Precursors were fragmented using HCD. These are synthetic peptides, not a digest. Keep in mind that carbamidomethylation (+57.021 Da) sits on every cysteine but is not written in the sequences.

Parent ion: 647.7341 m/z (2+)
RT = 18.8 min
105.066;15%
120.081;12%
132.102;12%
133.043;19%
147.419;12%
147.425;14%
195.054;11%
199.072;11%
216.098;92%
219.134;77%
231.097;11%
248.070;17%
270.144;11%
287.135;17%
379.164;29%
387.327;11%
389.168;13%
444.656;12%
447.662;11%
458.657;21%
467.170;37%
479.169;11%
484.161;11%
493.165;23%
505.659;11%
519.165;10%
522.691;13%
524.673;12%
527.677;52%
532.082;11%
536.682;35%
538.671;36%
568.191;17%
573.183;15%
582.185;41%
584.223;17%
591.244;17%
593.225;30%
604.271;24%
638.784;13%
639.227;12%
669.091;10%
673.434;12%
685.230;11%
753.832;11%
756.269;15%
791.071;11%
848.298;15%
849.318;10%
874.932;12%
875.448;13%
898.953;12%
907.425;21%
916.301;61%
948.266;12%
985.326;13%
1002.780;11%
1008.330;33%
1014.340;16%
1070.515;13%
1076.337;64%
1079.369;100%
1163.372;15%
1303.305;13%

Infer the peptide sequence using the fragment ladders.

The precursor sits at m/z 647.7341 with charge 2+, so the neutral mass is 1293.454 Da.

y ladder from the C-terminus, baseline water + proton = 19.018:
y1 132.102: +113.084 = L/I
y2 219.134: +87.032 = S
y3 379.164: +160.030 = C(+57.02)
y? 848.298: +469.134 = a stretch that the mass alone does not identify
y? 1008.330: +160.032 = C(+57.02)
y? 1079.369: +71.039 = A
What is left from the last y ion to MH+: 215.09 = tentatively N + T, or Q + S, order unknown

Stepping through the b ions from the N-terminus, beginning from a proton (1.007):
b2 216.098: +215.091 = tentatively N + T, or Q + S, order unknown
b3 287.135: +71.037 = A
b5 584.223: +297.088 = tentatively C(+57.02) + H, order unknown
b7 756.269: +172.046 = tentatively D + G, order unknown
b8 916.301: +160.032 = C(+57.02)
b9 1076.337: +160.036 = C(+57.02)
b10 1163.372: +87.035 = S
From the last b ion up to MH+ less water: 113.08 = L/I

Joining the ladders at b 584.223 and y 848.298: 137.05 = H

Partial sequence: <215.091>ACH<172.046>CCSL. L = Leu or Ile.

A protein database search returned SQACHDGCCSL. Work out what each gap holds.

Gap 215.091 -> SQ (215.091)
Gap 172.046 -> DG (172.048)
Total: 1293.454 Da calculated, 1293.454 Da from the precursor.

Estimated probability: 0.99
Peak annotations: 132.10 y1, 133.04 immonium C(cam), 199.07 b2-NH3, 216.10 b2, 219.13 y2, 248.07 int(CS), 287.14 b3, 379.16 y3, 458.66 b8 2+, 484.16 int(ACHD), 538.67 b9 2+, 573.18 b10-H2O 2+, 582.19 b10 2+, 584.22 b5, 639.23 precursor-NH3 2+, 756.27 b7, 848.30 y7, 916.30 b8, 1008.33 y8, 1076.34 b9, 1079.37 y9, 1163.37 b10